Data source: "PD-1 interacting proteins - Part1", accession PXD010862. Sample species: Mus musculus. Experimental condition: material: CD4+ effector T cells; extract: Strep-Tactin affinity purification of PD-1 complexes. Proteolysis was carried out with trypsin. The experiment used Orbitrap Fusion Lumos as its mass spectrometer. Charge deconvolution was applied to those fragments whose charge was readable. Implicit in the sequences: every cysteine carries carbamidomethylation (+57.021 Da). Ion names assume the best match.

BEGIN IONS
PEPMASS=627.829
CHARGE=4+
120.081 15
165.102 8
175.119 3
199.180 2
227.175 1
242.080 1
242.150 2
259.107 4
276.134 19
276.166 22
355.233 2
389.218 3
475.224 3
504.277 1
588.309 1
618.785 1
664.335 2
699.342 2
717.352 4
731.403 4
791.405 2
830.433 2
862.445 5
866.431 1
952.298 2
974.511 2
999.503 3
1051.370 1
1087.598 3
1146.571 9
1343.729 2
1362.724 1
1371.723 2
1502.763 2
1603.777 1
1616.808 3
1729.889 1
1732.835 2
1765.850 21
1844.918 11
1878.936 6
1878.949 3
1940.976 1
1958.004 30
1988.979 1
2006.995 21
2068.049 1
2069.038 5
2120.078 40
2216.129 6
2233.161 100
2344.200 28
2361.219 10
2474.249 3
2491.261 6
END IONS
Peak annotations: y1 +R at 175.119 | y2 +T at 276.166 | y4 +LD at 504.277 | y6 +NI at 731.403 | y7 +M at 862.445 | y8 +H at 999.503 | y9 +F at 1146.571 | y14 at 1765.850 | y15 +L at 1878.936 | y16 +Q at 2006.995 | y17 +I at 2120.078 | y19 +QI at 2361.219 | b2 +FQ at 276.134 | b3 +I at 389.218 | b11 at 1362.724 | y16-H2O at 1988.979 | y19-NH3 at 2344.200 | b2-NH3 at 259.107 | internal II-CO at 199.180 | internal II at 227.175 | internal QI at 242.150 | internal QII at 355.233 | imm. F at 120.081
Sequence: FQIIQLPNRHDFHMNILDTR
Reliability: 99%
Also possible: none close
PTMs: none
Theoretical neutral mass: 2507.2856 Da
Bond coverage: 13 of 19
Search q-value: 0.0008
Protein's organism: Mus musculus
Residues the ladder does not order: P7-D11, N15-I16, L17-D18